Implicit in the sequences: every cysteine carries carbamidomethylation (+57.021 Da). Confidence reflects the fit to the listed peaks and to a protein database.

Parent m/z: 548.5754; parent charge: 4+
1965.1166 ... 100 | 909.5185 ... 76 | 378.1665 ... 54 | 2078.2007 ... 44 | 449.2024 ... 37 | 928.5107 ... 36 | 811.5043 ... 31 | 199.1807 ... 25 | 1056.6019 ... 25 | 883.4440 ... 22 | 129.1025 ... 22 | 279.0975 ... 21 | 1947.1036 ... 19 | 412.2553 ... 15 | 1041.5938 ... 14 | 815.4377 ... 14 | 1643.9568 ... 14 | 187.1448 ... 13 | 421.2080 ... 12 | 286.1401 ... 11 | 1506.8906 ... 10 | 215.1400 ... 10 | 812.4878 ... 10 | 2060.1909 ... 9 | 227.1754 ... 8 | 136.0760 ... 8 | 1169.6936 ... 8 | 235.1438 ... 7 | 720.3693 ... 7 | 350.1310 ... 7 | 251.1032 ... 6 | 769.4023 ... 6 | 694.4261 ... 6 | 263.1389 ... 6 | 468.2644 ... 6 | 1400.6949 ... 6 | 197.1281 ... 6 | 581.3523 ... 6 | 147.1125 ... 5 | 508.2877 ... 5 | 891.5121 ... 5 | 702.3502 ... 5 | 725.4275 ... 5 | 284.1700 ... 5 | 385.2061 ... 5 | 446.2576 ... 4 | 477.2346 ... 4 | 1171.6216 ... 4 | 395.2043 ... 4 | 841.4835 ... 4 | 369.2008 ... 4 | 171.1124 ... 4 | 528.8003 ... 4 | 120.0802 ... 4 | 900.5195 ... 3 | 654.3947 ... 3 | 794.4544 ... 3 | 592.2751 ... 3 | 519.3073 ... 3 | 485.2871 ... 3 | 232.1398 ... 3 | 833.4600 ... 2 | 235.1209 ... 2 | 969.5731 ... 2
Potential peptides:
  ILSTIDRELLKPSASVALHK (99%)
Mods: none | Elemental formula: C98H171N27O29 | Theoretical neutral mass: 2190.2736 Da | Backbone bonds with an ion: 10 of 19
Marked peaks:
1965.1166 ... 100 [y18] | 909.5185 ... 76 [y9] | 378.1665 ... 54 [unassigned] | 2078.2007 ... 44 [y19] | 449.2024 ... 37 [unassigned] | 928.5107 ... 36 [b8] | 811.5043 ... 31 [unassigned] | 199.1807 ... 25 [a2] | 1056.6019 ... 25 [unassigned] | 883.4440 ... 22 [unassigned] | 129.1025 ... 22 [y1-H2O] | 279.0975 ... 21 [unassigned] | 1947.1036 ... 19 [y18-H2O] | 412.2553 ... 15 [unassigned] | 1041.5938 ... 14 [b9] | 815.4377 ... 14 [unassigned] | 1643.9568 ... 14 [unassigned] | 187.1448 ... 13 [int. TI-CO] | 421.2080 ... 12 [unassigned] | 286.1401 ... 11 [unassigned] | 1506.8906 ... 10 [unassigned] | 215.1400 ... 10 [int. TI] | 812.4878 ... 10 [unassigned] | 2060.1909 ... 9 [y19-H2O] | 227.1754 ... 8 [b2] | 136.0760 ... 8 [unassigned] | 1169.6936 ... 8 [unassigned] | 235.1438 ... 7 [unassigned] | 720.3693 ... 7 [unassigned] | 350.1310 ... 7 [unassigned] | 251.1032 ... 6 [unassigned] | 769.4023 ... 6 [unassigned] | 694.4261 ... 6 [unassigned] | 263.1389 ... 6 [unassigned] | 468.2644 ... 6 [unassigned] | 1400.6949 ... 6 [unassigned] | 197.1281 ... 6 [int. TI-H2O] | 581.3523 ... 6 [unassigned] | 147.1125 ... 5 [y1] | 508.2877 ... 5 [unassigned] | 891.5121 ... 5 [y9-H2O] | 702.3502 ... 5 [unassigned] | 725.4275 ... 5 [y7] | 284.1700 ... 5 [y2] | 385.2061 ... 5 [unassigned] | 446.2576 ... 4 [y9-H2O(2+)] | 477.2346 ... 4 [unassigned] | 1171.6216 ... 4 [unassigned] | 395.2043 ... 4 [unassigned] | 841.4835 ... 4 [unassigned] | 369.2008 ... 4 [unassigned] | 171.1124 ... 4 [int. VA] | 528.8003 ... 4 [unassigned] | 120.0802 ... 4 [unassigned] | 900.5195 ... 3 [a8] | 654.3947 ... 3 [y6] | 794.4544 ... 3 [y8-H2O] | 592.2751 ... 3 [unassigned] | 519.3073 ... 3 [y10(2+)] | 485.2871 ... 3 [unassigned] | 232.1398 ... 3 [unassigned] | 833.4600 ... 2 [unassigned] | 235.1209 ... 2 [unassigned] | 969.5731 ... 2 [unassigned]

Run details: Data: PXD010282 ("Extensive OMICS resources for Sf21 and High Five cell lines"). Organisms in this study: Spodoptera frugiperda and Trichoplusia ni. The digestion used trypsin. The software merged each recognised isotope cluster into one peak at charge 1.